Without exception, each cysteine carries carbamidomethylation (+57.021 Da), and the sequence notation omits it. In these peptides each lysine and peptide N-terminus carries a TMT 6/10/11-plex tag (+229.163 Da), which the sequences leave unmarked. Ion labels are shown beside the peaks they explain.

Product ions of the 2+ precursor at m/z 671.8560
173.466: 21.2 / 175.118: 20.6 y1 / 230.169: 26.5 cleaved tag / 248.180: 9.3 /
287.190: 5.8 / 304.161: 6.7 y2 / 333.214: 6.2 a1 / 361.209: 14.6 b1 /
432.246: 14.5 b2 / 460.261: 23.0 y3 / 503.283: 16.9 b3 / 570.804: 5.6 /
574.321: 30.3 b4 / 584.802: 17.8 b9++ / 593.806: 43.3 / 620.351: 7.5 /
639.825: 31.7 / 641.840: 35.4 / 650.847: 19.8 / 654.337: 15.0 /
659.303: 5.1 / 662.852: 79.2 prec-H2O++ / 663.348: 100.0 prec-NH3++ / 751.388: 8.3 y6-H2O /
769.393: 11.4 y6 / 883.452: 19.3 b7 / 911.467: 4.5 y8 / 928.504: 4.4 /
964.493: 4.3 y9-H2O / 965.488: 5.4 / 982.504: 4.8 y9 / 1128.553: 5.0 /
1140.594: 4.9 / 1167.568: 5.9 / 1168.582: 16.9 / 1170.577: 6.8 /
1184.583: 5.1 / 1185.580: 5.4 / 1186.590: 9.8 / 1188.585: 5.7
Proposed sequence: MAAAPPDRER 99%
Chemical formula: C53[13C]4H96N17[15N]O17S
Error: -3.8 ppm
Explained intensity: 60%
Bond coverage: 7 of 9
Protein: Putative calcium ion binding protein (CTHT_0009800, G0S0F1)
Location: 83-92
Observed mass: 1341.697 Da

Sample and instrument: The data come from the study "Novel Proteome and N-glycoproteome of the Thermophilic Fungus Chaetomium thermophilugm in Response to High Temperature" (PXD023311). The sample is from Thermochaetoides thermophila. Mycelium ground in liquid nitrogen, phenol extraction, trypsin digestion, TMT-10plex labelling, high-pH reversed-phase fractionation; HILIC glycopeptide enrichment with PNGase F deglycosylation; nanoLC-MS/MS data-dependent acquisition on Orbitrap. Conditions of this sample: strain: CGMCC 3.17990; material: mycelium; medium: CCM medium; time: 3 days growth; temperature: 30, 50 and 55 °C mixed in one TMT set; fraction: 14. The proteins underwent trypsin digestion. Instrument: Q Exactive Plus; fragmentation: HCD.